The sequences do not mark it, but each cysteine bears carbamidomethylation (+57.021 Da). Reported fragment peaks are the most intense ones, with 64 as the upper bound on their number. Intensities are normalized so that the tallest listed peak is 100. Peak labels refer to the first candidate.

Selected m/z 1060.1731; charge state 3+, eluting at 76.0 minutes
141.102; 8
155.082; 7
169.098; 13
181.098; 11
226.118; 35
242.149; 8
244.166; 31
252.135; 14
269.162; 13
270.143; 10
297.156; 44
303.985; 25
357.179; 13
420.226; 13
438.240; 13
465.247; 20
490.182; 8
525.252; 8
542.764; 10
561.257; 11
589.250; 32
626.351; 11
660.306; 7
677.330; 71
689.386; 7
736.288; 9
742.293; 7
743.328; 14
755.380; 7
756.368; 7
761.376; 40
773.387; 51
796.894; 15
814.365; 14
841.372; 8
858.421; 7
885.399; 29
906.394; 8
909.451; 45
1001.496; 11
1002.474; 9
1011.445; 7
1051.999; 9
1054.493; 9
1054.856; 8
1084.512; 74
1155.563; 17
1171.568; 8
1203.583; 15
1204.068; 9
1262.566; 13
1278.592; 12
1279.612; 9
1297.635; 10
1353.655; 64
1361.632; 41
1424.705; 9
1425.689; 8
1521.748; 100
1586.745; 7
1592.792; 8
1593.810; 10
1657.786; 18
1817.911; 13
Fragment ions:
244.17: y(2)
858.42: y(8)
1084.51: y(10)
542.76: y(10)++
1155.56: y(11)
1353.66: y(13)
677.33: y(13)++
1424.71: y(14)
1521.75: y(15)
761.38: y(15)++
1592.79: y(16)
796.89: y(16)++
1817.91: y(19)
909.45: y(19)++
1203.58: y(25)++
242.15: b(2)
357.18: b(3)
626.35: b(6)
773.39: b(7)
1001.50: b(9)
1262.57: b(12)
1361.63: b(13)
1586.75: b(16)
1657.79: b(17)
1052.00: y(22)-H2O++
1171.57: y(25)-CH4SO++
438.24: b(4)-H2O
755.38: b(7)-H2O
756.37: b(7)-NH3
1297.64: b(13)-CH4SO
1054.49: precursor-NH3+++
141.10: int AP-CO
155.08: int PG
169.10: int AP
226.12: int PGA
252.14: int APT-H2O
270.14: int APT
297.16: int PGAA
465.25: int PGAAPA
490.18: int PMGGM(ox)
589.25: int PMGGM(ox)V
Top candidate: IQDVGLM(ox)PMGGM(ox)VPGAAPAPTAPEAAEEDVPK 55% or IQDVGLM(ox)PM(ox)GGMVPGAAPAPTAPEAAEEDVPK 35%
Protein: Large ribosomal subunit protein bL12m (MRPL12, Q7YR75)
Position in protein: 92-123
Neutral mass: 3177.497 Da

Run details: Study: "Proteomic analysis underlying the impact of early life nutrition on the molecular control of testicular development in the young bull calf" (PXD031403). Derived from Bos taurus. Conditions of this sample: material: testes parenchyma. Digestion enzyme: trypsin. Fragmentation was carried out by HCD, with Q Exactive as the instrument.